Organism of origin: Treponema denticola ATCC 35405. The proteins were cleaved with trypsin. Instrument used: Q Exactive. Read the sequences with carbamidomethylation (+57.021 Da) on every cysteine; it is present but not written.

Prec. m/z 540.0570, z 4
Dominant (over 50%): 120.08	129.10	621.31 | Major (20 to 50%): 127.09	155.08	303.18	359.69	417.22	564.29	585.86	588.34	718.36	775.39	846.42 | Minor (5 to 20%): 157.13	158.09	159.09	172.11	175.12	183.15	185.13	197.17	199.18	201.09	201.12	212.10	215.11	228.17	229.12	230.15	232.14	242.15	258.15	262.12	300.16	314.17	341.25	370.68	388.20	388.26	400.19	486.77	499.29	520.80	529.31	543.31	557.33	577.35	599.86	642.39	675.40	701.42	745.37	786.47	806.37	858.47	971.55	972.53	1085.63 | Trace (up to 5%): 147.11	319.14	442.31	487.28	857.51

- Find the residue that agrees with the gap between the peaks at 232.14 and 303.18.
  gap=71.04; residue=alanine (A); residue mass=71.04

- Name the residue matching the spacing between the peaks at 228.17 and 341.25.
  Subtraction gives 113.08, which matches the residue mass of leucine or isoleucine (L/I) (113.08).

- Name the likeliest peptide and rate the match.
  KVLTDTKADLLIAGPGFNAGR, very strong, 99%

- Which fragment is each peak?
  621.31 → y6
120.08 → immonium F
359.69 → y7^2+
417.22 → y4
718.36 → y7
564.29 → y5
775.39 → y8
155.08 → int GP
303.18 → y3
127.09 → int GP-28
846.42 → y9
599.86 → b11^2+
175.12 → y1
201.12 → int DL-28
158.09 → y1-17
543.31 → b10^2+
972.53 → b9
341.25 → b3
486.77 → b9^2+
400.19 → y4-17
212.10 → int GPG
185.13 → int IA
232.14 → y2
228.17 → b2
557.33 → b5
229.12 → int DL
300.16 → int ADL
388.20 → y8^2+
215.11 → y2-17
262.12 → int FN
230.15 → int TK
1085.63 → b10
786.47 → b7
157.13 → int IA-28
242.15 → int IAG
857.51 → b8
319.14 → int GFN
Further peaks fit a co-eluting peptide: GGDFTKAEIIAELQK, charge 3, m/z 540.63; its peaks: y1 147.11, y3 388.26, y5 588.34, y6 701.42, b8 806.37